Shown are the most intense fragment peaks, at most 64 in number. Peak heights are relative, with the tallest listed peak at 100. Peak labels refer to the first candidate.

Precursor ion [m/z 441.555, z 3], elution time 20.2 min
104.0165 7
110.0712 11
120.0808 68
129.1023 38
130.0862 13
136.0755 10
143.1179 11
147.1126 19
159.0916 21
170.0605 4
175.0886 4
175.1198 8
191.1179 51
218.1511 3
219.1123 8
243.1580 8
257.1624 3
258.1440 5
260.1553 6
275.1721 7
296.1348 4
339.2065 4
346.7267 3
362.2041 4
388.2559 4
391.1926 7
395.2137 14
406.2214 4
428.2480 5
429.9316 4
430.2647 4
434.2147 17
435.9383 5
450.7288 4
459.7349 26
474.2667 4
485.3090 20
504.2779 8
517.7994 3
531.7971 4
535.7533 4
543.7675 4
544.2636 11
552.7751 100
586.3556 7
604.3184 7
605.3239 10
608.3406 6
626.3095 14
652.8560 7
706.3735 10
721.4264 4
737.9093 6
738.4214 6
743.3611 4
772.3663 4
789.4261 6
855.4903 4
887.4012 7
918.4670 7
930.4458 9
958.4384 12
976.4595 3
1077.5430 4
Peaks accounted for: 120.08 = F immonium; 129.10 = y1-H2O; 130.09 = y1-NH3; 147.11 = y1; 159.09 = W immonium; 191.12 = a2; 218.15 = y2; 219.11 = b2; 257.16 = y3-H2O; 258.14 = y3-NH3; 275.17 = y3; 362.20 = y4; 395.21 = y8^2; 450.73 = y9-H2O^2; 459.73 = y9^2; 504.28 = y6; 543.77 = y10-H2O^2; 544.26 = y10-NH3^2; 552.78 = y10^2; 626.31 = y11^2; 789.43 = y8; 918.47 = y9
Suggested sequence: AFWEERAASGAK
ID confidence: 99%
Mods: none; Formula: C59H87N17O18; Calculated monoisotopic mass: 1321.6415 Da; Share of listed intensity explained: 61%; Cleavages seen: 9 of 11; Protein's organism: Akkermansia muciniphila; Order not fixed by the main ion series: E5-R6

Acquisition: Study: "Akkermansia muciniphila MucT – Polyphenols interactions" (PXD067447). Source species: Akkermansia muciniphila ATCC BAA-835. Experimental condition: strain: MucT (ATCC BAA-835); material: cells; medium: basal medium; treatment: vehicle control; time: 12 h. The peptides come from proteins digested with trypsin. Instrument used: Orbitrap Exploris 480. Fragmentation used: HCD.